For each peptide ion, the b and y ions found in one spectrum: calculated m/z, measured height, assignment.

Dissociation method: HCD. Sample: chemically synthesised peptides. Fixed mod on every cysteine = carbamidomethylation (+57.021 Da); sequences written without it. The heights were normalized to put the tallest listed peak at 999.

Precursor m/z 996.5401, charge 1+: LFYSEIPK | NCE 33
147.113 / 150 (y1) | 244.166 / 999 (y2) | 261.160 / 799 (b2) | 357.250 / 280 (y3) | 424.223 / 440 (b3) | 486.292 / 50 (y4) | 511.255 / 230 (b4) | 573.324 / 90 (y5) | 640.298 / 559 (b5) | 736.388 / 70 (y6) |
753.382 / 90 (b6)

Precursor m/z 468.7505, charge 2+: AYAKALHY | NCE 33
182.081 / 470 (y1) | 235.108 / 599 (b2) | 306.145 / 60 (b3) | 316.182 / 90 (y5++) | 319.140 / 999 (y2) | 351.700 / 200 (y6++) | 378.214 / 70 (b7++) | 432.224 / 160 (y3) | 433.232 / 310 (y7++) | 434.240 / 120 (b4) |
503.261 / 310 (y4) | 505.277 / 100 (b5) | 618.361 / 110 (b6) | 631.356 / 300 (y5) | 702.393 / 549 (y6) | 755.420 / 50 (b7) | 865.457 / 40 (y7)

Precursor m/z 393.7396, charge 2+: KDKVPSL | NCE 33
132.102 / 350 (y1) | 219.134 / 320 (y2) | 244.129 / 260 (b2) | 284.676 / 60 (b5++) | 316.187 / 999 (y3) | 328.192 / 120 (b6++) | 372.224 / 90 (b3) | 415.255 / 80 (y4) | 471.293 / 290 (b4) | 543.350 / 50 (y5) |
655.377 / 60 (b6) | 658.377 / 210 (y6)

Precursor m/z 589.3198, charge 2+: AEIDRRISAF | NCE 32
166.086 / 176 (y1) | 201.087 / 176 (b2) | 237.123 / 88 (y2) | 324.155 / 22 (y3) | 371.204 / 110 (b6++) | 375.224 / 999 (y6++) | 427.746 / 22 (b7++) | 432.738 / 33 (y7++) | 471.262 / 55 (b8++) | 489.280 / 362 (y8++) |
506.780 / 77 (b9++) | 553.801 / 22 (y9++) | 593.341 / 44 (y5)

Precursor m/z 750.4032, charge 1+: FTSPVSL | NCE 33
132.102 / 20 (y1) | 219.134 / 270 (y2) | 249.123 / 70 (b2) | 318.202 / 100 (y3) | 336.155 / 50 (b3) | 415.255 / 999 (y4) | 433.208 / 130 (b4) | 502.287 / 270 (y5) | 532.277 / 100 (b5) | 619.309 / 20 (b6)

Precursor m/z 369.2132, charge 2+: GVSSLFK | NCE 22
147.113 / 30 (y1) | 157.097 / 220 (b2) | 244.129 / 20 (b3) | 291.168 / 20 (y5++) | 294.181 / 70 (y2) | 340.703 / 10 (y6++) | 407.265 / 30 (y3) | 494.297 / 150 (y4) | 581.329 / 999 (y5)

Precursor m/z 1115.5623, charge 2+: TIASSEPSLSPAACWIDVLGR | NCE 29
175.119 / 98 (y1) | 215.139 / 475 (b2) | 232.140 / 295 (y2) | 286.176 / 262 (b3) | 345.224 / 279 (y3) | 373.208 / 147 (b4) | 444.293 / 328 (y4) | 460.240 / 49 (b5) | 559.320 / 229 (y5) | 589.283 / 131 (b6) |
629.324 / 98 (y11++) | 672.404 / 98 (y6) | 821.424 / 180 (y15++) | 858.483 / 147 (y7) | 886.452 / 49 (b9) | 973.484 / 49 (b10) | 1018.514 / 164 (y8) | 1089.551 / 98 (y9) | 1160.588 / 49 (y10) | 1257.641 / 999 (y11) |
1344.673 / 508 (y12) | 1457.757 / 65 (y13) | 1544.789 / 49 (y14) | 1641.842 / 639 (y15) | 1770.884 / 33 (y16)

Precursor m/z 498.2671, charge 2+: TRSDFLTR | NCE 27
175.119 / 551 (y1) | 258.156 / 102 (b2) | 276.167 / 64 (y2) | 345.188 / 26 (b3) | 389.251 / 38 (y3) | 411.211 / 51 (b7++) | 447.743 / 90 (y7++) | 460.215 / 909 (b4) | 536.319 / 999 (y4) | 607.283 / 115 (b5) |
651.346 / 64 (y5) | 720.367 / 333 (b6) | 738.378 / 474 (y6) | 821.415 / 295 (b7)

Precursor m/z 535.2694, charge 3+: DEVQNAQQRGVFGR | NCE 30
175.119 / 20 (y1) | 232.140 / 10 (y2) | 245.077 / 549 (b2) | 344.145 / 50 (b3) | 346.204 / 20 (y6++) | 379.209 / 30 (y3) | 410.233 / 50 (y7++) | 474.262 / 100 (y8++) | 509.781 / 200 (y9++) | 535.299 / 100 (y5) |
566.802 / 659 (y10++) | 630.831 / 999 (y11++) | 680.366 / 589 (y12++)

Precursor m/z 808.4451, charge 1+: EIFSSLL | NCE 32
243.134 / 999 (b2) | 245.186 / 220 (y2) | 332.218 / 50 (y3) | 390.202 / 420 (b3) | 419.250 / 70 (y4) | 477.234 / 130 (b4) | 564.266 / 90 (b5) | 566.318 / 60 (y5)

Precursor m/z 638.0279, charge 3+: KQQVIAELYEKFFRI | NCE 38
132.102 / 179 (y1) | 257.161 / 104 (b2) | 288.203 / 104 (y2) | 435.271 / 164 (y3) | 484.288 / 358 (b4) | 501.774 / 134 (y7++) | 558.316 / 209 (y8++) | 582.340 / 835 (y4) | 658.356 / 194 (y10++) | 668.409 / 298 (b6) |
710.435 / 820 (y5) | 714.898 / 119 (y11++) | 797.452 / 507 (b7) | 839.477 / 909 (y6) | 910.536 / 194 (b8) | 1002.541 / 999 (y7) | 1115.625 / 403 (y8) | 1202.642 / 149 (b10) | 1244.667 / 283 (y9) | 1315.704 / 492 (y10) |
1428.789 / 283 (y11)

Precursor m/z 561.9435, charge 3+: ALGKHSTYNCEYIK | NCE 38
147.113 / 999 (y1) | 185.128 / 390 (b2) | 242.150 / 31 (b3) | 254.156 / 47 (b5++) | 260.197 / 437 (y2) | 297.672 / 47 (b6++) | 370.245 / 31 (b4) | 423.260 / 406 (y3) | 486.749 / 62 (b9++) | 507.304 / 62 (b5) |
552.303 / 219 (y4) | 566.764 / 78 (b10++) | 594.336 / 94 (b6) | 631.285 / 94 (b11++) | 657.793 / 375 (y10++) | 695.383 / 109 (b7) | 712.333 / 500 (y5) | 712.817 / 47 (b12++) | 721.840 / 31 (y11++) | 750.351 / 234 (y12++) |
806.893 / 47 (y13++) | 826.376 / 468 (y6) | 858.447 / 47 (b8) | 989.440 / 234 (y7) | 1090.487 / 234 (y8) | 1177.519 / 437 (y9) | 1261.563 / 31 (b11) | 1314.578 / 125 (y10)